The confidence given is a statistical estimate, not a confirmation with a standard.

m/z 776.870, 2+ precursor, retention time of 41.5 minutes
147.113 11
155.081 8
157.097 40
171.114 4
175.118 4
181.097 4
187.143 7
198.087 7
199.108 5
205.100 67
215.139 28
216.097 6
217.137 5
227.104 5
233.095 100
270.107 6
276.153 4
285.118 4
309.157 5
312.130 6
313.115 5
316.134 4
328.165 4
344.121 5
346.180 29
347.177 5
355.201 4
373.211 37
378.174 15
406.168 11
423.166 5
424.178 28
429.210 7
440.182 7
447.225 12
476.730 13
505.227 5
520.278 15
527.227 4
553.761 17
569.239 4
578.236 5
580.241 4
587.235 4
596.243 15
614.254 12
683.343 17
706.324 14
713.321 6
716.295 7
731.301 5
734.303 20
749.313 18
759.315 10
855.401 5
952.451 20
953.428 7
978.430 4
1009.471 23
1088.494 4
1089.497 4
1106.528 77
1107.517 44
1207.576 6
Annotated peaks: 147.113 y1, 155.081 internal PG, 171.114 internal TP-CO, 181.097 internal TP-H2O, 187.143 internal LT-CO, 199.108 internal TP, 205.100 a2, 215.139 internal LT, 227.104 internal PE, 233.095 b2, 270.107 internal PGD, 276.153 y2, 309.157 internal PGPG, 328.165 b3-H2O, 346.180 b3, 355.201 y3-H2O, 373.211 y3, 429.210 b4-H2O, 447.225 b4, 476.730 y8^2, 505.227 y9^2, 520.278 y4, 553.761 y10^2, 580.241 internal PGDYF, 683.343 y5, 855.401 y7, 952.451 y8, 1009.471 y9, 1088.494 y10-H2O, 1089.497 y10-NH3, 1106.528 y10, 1207.576 y11
Plausible peptides:
1) TMLTPGPGDYFPEK 99%
Share of listed intensity explained: 62%
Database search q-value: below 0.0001
Neutral mass: 1551.725 Da

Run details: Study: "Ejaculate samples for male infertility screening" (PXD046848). The sample was taken from Homo sapiens. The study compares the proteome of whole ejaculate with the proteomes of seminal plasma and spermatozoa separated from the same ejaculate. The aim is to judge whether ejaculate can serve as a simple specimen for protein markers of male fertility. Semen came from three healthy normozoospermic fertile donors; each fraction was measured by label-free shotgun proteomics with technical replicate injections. Experimental condition: material: spermatozoa; clinical group: healthy normozoospermic fertile. Enzyme used for proteolysis: trypsin. Recorded on Q Exactive HF.